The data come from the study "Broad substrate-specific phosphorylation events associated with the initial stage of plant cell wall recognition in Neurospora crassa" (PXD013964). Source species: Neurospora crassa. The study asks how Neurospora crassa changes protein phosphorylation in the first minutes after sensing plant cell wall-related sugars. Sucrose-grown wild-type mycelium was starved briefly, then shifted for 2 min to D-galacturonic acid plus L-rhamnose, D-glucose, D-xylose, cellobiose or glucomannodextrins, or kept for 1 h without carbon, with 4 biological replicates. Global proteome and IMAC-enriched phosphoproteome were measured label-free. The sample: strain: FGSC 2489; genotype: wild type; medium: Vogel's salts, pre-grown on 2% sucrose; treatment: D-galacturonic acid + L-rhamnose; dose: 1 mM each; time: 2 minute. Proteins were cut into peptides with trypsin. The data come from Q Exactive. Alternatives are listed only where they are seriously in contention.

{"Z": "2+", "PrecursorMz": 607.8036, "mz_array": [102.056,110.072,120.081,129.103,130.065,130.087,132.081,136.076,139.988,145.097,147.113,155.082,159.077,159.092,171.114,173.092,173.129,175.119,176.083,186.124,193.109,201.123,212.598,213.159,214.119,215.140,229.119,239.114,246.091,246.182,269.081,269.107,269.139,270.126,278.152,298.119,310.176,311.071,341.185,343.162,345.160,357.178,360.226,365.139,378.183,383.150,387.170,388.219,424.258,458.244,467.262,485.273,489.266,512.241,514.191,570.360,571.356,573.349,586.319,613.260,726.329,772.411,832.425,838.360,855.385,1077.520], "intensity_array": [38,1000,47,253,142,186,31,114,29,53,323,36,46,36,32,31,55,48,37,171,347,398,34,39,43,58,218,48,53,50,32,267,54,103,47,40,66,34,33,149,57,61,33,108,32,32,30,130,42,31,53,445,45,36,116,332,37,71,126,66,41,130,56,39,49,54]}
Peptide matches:
- HMNMVLENVK, 99%
Theoretical neutral mass: 1213.5947 Da | Matched intensity: 41% | Backbone bonds with an ion: 8 of 9 | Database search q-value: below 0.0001 | Protein: Small nuclear ribonucleoprotein Sm D2 (NCU03778, Q1K7A3) | Protein positions: 70-79 | Species: Neurospora crassa | Precursor neutral mass: 1213.593 Da
Fragment annotation: 110.072 [imm. H]; 147.113 [y1]; 269.107 [b2]; 129.103 [y1-H2O]; 130.087 [y1-NH3]; 343.162 [int ENV]; 514.191 [b4]; 365.139 [b3-H2O]; 613.260 [b5]; 357.178 [int LEN]; 345.160 [int NMV]; 246.182 [y2]; 855.385 [b7]; 489.266 [y4]; 838.360 [b7-NH3]; 102.056 [imm. E]; 360.226 [y3]; 383.150 [b3]; 458.244 [int NMVL]